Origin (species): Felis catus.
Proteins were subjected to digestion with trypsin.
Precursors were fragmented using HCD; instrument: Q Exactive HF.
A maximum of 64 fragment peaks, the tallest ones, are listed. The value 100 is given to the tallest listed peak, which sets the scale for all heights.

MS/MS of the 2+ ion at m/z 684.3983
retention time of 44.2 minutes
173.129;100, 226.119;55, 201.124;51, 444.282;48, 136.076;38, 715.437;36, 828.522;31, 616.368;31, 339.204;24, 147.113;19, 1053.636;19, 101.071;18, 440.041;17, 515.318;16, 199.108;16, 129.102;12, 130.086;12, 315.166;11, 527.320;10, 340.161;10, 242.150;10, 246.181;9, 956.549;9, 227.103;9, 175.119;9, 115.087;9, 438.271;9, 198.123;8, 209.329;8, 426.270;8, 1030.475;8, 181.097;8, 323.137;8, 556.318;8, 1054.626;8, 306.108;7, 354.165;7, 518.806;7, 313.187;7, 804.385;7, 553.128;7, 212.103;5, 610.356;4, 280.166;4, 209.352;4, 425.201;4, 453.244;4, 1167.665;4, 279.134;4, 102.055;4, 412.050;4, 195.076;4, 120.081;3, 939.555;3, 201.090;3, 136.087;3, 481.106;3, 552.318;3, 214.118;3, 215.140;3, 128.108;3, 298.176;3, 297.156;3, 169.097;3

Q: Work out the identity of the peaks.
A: 101.071 Imm-Q; 129.102 y1-H2O; 130.086 y1-NH3; 147.113 y1; 169.097 internal AP; 173.129 a2; 181.097 internal PT-H2O; 198.123 internal PQ-CO; 199.108 internal PT; 201.124 b2; 212.103 internal NP; 214.118 internal VN; 226.119 internal PQ; 242.150 internal QI; 246.181 y2; 280.166 internal PTV-H2O; 297.156 b3-H2O; 298.176 internal PTV; 315.166 b3; 339.204 internal PQI; 340.161 internal NPQ; 426.270 y4-H2O; 438.271 internal PQIV; 444.282 y4; 453.244 internal NPQI; 515.318 y5; 518.806 y10-NH3++; 527.320 y10++; 610.356 internal PQIVTA; 616.368 y6; 715.437 y7; 828.522 y8; 939.555 y9-NH3; 1053.636 y10; 1167.665 y11

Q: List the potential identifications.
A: TVNPQIVTAPTVK (0.99)